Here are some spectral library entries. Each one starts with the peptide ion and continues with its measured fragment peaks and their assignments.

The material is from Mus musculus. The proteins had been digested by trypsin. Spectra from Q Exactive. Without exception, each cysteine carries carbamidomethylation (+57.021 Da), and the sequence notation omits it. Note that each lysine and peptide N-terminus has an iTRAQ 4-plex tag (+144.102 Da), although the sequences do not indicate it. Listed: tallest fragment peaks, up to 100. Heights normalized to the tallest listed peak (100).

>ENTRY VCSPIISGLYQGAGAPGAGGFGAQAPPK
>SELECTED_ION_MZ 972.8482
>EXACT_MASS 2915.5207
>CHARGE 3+
101.071;3.6 "imm Q"
110.071;5.8
120.081;6.1 "imm F"
126.055;2.9
136.076;33.7 "imm Y"
138.055;2.9
145.109;14.4 "cleaved tag"
155.082;11.8 "PG internal"
159.091;3.3
167.081;2.9
169.097;2.8 "AP internal"
172.108;4.8
175.119;6.5
181.097;3.7
183.149;4.3 "PI-CO internal"
186.087;6.0 "QG internal"
211.144;3.3 "PI internal"
212.103;3.8
226.118;7.6 "GAP internal"
228.182;4.7
232.141;3.0
240.098;2.7
240.134;3.6 "ISG-H2O internal"
244.177;4.7 "b1"
257.124;7.2 "QGA internal"
258.145;3.4 "ISG internal"
269.124;3.2
280.652;2.9
283.140;6.1 "GAPG internal"
291.215;53.3 "y1"
292.129;8.2 "YQ internal"
297.119;3.9
301.199;3.2
337.195;2.7
340.161;6.5 "PGAGG internal"
349.150;4.8 "YQG internal"
360.214;3.0
362.253;7.8
368.156;2.8
382.221;3.4
388.214;6.0
388.268;40.2 "y2"
390.177;3.9
404.211;7.6 "b2"
406.202;4.1
407.734;4.5
416.191;3.0
416.227;3.1
442.245;3.5
459.235;9.0
459.280;4.1
463.247;5.0 "a3"
467.311;4.7 "y3-H2O"
470.756;9.0
473.231;14.1 "b3-H2O"
475.336;5.6
484.319;3.2
485.320;100.0 "y3"
487.231;4.3 "PGAGGF internal"
487.279;14.1
491.240;26.2 "b3"
501.280;3.6
519.291;4.0
526.241;3.3
544.252;3.1
556.358;17.7 "y4"
570.282;7.6 "b4-H2O"
587.294;5.1
597.278;4.1
600.361;8.1
615.287;5.2
632.316;6.3
649.853;6.8 "y13²⁺"
657.384;4.9
667.390;3.3 "y5-NH3"
673.383;12.1 "a5"
701.377;59.5 "b5"
710.374;4.4
710.878;4.4
715.349;2.8
725.340;4.0
743.345;9.4
786.388;3.5
786.466;6.8 "a6"
796.372;4.6
812.474;4.8 "y7"
814.384;9.7
814.464;24.5 "b6"
871.494;3.0
883.486;9.5 "b7-H2O"
889.511;10.6
901.492;6.9 "b7"
940.503;15.1 "b8-H2O"
958.516;22.2 "b8"
982.525;3.3
1043.600;4.7 "a9"
1071.599;15.7 "b9"
1132.576;3.6
1234.662;3.0 "b10"
1298.695;8.5 "y13"
END
Estimated probability: 0.99

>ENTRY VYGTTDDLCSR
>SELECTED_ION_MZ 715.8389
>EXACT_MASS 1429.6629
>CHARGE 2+
110.071;4.6
112.087;9.0 "imm R-NH3"
133.043;7.1 "imm C(cam)"
136.076;6.8 "imm Y"
138.055;4.3
145.108;100.0 "cleaved tag"
145.114;16.2
157.108;6.1 "y1-H2O"
158.092;24.1 "y1-NH3"
175.119;96.3 "y1"
187.072;4.1
201.124;8.5
211.108;7.8
215.114;8.1
215.139;6.5
216.145;4.2
216.182;41.4 "a1"
228.134;33.8
232.141;5.8
244.093;4.8
244.177;43.6 "b1"
245.125;9.6 "y2-NH3"
248.070;4.1
257.161;5.4
262.151;9.1 "y2"
273.168;6.5
274.122;4.4
274.187;4.3
288.202;10.4
291.214;15.4
296.196;4.6
300.155;5.2
315.129;7.7
328.198;5.3
330.225;4.5
332.109;7.3 "TDD internal"
341.218;7.3
344.241;11.1
358.223;20.0
359.210;4.1
372.235;9.4
401.263;10.2
405.153;13.2 "y3-NH3"
407.241;4.2 "b2"
416.260;23.4
422.181;9.0 "y3"
424.255;5.3
425.259;9.0
429.257;22.4
442.266;4.1
443.268;5.5
447.268;4.9
458.285;5.0
459.269;5.0
464.263;5.5 "b3"
471.292;5.6
486.279;5.2
518.242;4.9 "y4-NH3"
524.325;4.1
535.265;83.8 "y4"
544.284;23.7
547.301;5.0 "b4-H2O"
569.316;9.2
601.367;8.4
602.323;4.0
650.292;48.9 "y5"
652.346;13.6
659.350;16.3
672.423;13.4
673.326;14.6
698.438;10.1
699.428;8.2
757.417;11.8
758.417;28.5
765.322;6.1 "y6"
772.396;5.3
781.385;8.7 "b6"
866.365;8.8 "y7"
869.448;10.0
887.458;73.8
896.412;20.2 "b7"
913.435;7.3
956.473;6.7
967.409;8.6 "y8"
980.411;4.8
985.461;10.3
1002.485;41.9
1006.423;4.1 "y9-H2O"
1024.435;30.0 "y9"
1059.537;11.8
1073.522;16.2
1169.482;8.6 "y10-H2O"
1170.521;6.9
1187.488;58.1 "y10"
1215.632;5.5
1242.539;4.4
1243.563;4.8
1286.553;37.8
1287.596;24.4
1288.582;8.1
END
Estimated probability: 0.99

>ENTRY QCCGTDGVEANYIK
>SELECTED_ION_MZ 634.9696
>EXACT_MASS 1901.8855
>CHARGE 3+
102.055;2.6 "imm E"
110.071;9.3
120.081;5.0
129.102;3.2
136.076;9.9 "imm Y"
138.055;4.5
145.108;23.3 "cleaved tag"
158.092;3.6
163.119;4.0
175.119;14.1
183.076;3.1
186.087;2.9
201.087;4.0
201.123;2.2
202.129;2.6
216.146;2.1
217.082;4.2
226.118;2.5
228.182;6.3
229.082;3.9
230.198;2.9
245.077;6.7
246.156;3.3
246.193;2.9
250.118;2.9
258.193;5.2
259.151;4.4
273.167;6.3 "b1"
274.153;3.1
278.113;2.1
280.125;2.4
291.215;100.0 "y1"
297.119;2.7
298.085;12.5
301.200;2.6
310.139;3.3
322.187;6.2
344.205;3.2
348.236;12.2
367.145;2.9
372.235;2.2
378.247;4.7
388.267;7.4
390.283;29.5
392.263;5.0
402.245;3.9
404.299;22.1 "y2"
409.219;2.1
418.204;4.4
419.273;2.6
420.258;3.0
427.242;3.4
433.199;3.4 "b2"
453.171;4.2
463.262;3.1
474.242;6.9
479.295;3.5
485.320;4.6
486.759;4.1
501.316;10.5
503.295;4.3
519.326;22.9
535.338;3.6
545.318;3.0
550.295;7.7
567.363;6.9 "y3"
573.312;2.9
578.362;3.3
579.325;2.9
593.228;3.1 "b3"
600.348;4.1
603.342;21.0
616.331;3.1
616.391;3.2
617.333;3.6
638.289;3.1
650.250;5.0 "b4"
664.384;3.1 "y4-NH3"
679.374;3.1
680.374;5.8
681.408;6.0 "y4"
733.288;2.3 "b5-H2O"
751.301;2.3 "b5"
752.442;2.7 "y5"
779.439;3.4
814.444;2.8
862.481;5.0
864.464;2.2 "y6-NH3"
866.326;8.4 "b6"
875.458;4.9
881.496;2.6
923.346;20.4 "b7"
933.519;4.2
1004.553;2.8
1010.561;4.0
1022.416;2.2 "b8"
1061.575;13.1
1123.602;8.1
1125.590;6.5
1215.617;3.5
END
Estimated probability: 0.99

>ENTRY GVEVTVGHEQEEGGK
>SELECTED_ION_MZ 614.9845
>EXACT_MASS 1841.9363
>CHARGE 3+
102.055;3.0 "imm E"
110.071;100.0 "imm H"
129.066;3.4
129.102;5.8 "VG-CO internal"
145.108;24.6 "cleaved tag"
145.114;3.6
157.097;4.0 "VG internal"
163.118;12.4
167.093;20.7 "GH-CO internal"
174.135;5.0 "a1"
175.119;14.8
178.061;4.9
195.087;15.7 "GH internal"
201.123;3.1 "VT internal"
202.129;15.3 "b1"
228.182;7.1
232.141;7.6
239.114;4.9 "HE-CO internal"
240.097;5.6 "EQ-H2O internal"
241.082;3.3
245.172;5.1
249.098;6.2 "HE-H2O internal"
258.109;3.0 "EQ internal"
267.109;11.3 "HE internal"
272.171;5.7
273.167;37.1
273.203;11.8 "a2"
291.215;35.3 "y1"
301.199;17.2 "b2"
303.215;5.3
306.676;3.8
324.130;10.6 "GHE internal"
331.209;28.2 "y2-NH3"
348.236;19.3 "y2"
352.114;4.2
356.213;3.9
358.258;3.0
377.157;3.5
386.252;12.2
388.267;4.4
395.204;3.4 "TVGH internal"
402.247;10.8 "a3"
402.283;8.7
405.258;62.5 "y3"
417.725;7.2
430.242;64.2 "b3"
430.279;53.0
448.259;23.2
452.191;4.3 "GHEQ internal"
458.272;3.5
462.257;23.4 "b8²⁺"
468.246;3.4
483.243;5.1
501.279;40.5
501.316;6.7 "a4"
511.240;3.6
512.781;5.3
515.330;3.3
516.295;15.7 "y4-H2O"
520.744;3.0 "y8-NH3²⁺"
526.778;26.2 "b9²⁺"
529.257;10.6 "y8²⁺"
529.311;53.6 "b4"
534.301;36.3 "y4"
535.297;11.8
540.246;5.1
548.759;3.6 "y9-H2O²⁺"
557.765;6.2 "y9²⁺"
562.370;3.0
570.302;6.1
586.326;8.8
586.375;3.3
587.328;11.5
590.810;8.0 "b10²⁺"
596.352;9.7
598.295;14.7 "y10-H2O²⁺"
608.981;8.5 "p-H2O³⁺"
612.347;42.6 "b5-H2O"
630.359;36.4 "b5"
645.333;15.3 "y5-H2O"
655.328;3.7 "b11²⁺"
657.827;3.4 "y11²⁺"
663.343;35.4 "y5"
683.424;3.8
701.435;5.1 "a6"
711.416;20.3 "b6-H2O"
729.424;15.1 "b6"
756.367;4.6
768.436;3.2 "b7-H2O"
773.389;11.4 "y6-H2O"
774.376;35.1 "y6-NH3"
786.449;63.8 "b7"
790.935;3.9
791.399;24.0 "y6"
849.924;5.5
885.407;7.3
902.433;14.4 "y7-H2O"
920.443;33.0 "y7"
1057.505;4.1 "y8"
1114.526;12.2 "y9"
END
Estimated probability: 0.99